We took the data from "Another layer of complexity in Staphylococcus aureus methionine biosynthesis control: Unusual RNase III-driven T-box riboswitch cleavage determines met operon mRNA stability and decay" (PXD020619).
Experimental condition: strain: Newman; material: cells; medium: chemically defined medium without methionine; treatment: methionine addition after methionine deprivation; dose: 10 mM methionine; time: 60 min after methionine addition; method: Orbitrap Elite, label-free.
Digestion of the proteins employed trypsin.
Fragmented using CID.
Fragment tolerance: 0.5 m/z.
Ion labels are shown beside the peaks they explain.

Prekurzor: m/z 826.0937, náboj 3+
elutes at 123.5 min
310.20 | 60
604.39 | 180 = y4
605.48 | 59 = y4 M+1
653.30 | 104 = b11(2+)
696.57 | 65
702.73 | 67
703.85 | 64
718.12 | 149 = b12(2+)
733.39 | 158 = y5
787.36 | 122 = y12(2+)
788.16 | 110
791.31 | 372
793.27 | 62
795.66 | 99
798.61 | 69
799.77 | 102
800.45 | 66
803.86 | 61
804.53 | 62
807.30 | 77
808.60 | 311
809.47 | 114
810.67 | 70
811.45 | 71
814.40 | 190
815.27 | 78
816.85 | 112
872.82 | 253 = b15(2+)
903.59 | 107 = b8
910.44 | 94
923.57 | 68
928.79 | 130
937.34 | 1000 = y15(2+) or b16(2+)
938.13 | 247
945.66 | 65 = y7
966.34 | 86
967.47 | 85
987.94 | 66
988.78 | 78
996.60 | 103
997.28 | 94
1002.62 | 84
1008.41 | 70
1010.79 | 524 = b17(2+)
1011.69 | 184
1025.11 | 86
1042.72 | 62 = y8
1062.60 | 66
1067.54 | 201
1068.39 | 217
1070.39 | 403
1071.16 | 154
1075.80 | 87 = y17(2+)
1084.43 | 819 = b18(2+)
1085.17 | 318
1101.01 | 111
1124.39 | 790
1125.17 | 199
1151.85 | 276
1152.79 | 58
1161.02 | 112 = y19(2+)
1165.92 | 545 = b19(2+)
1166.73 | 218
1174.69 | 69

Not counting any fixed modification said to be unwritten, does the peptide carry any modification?
No, there is none to report.

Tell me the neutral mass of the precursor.
Subtract 1.00728 from the m/z and multiply the result by 3: 2475.259 Da.

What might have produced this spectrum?
RLGFENGEVFREPLVEFFYK (very high, 99%)

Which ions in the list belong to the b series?
b8, b11, b12, b15, b17, b18 and b19.

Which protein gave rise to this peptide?
Phosphoribosylaminoimidazole-succinocarboxamide synthase (purC, A6QFS5), residues 101 to 120.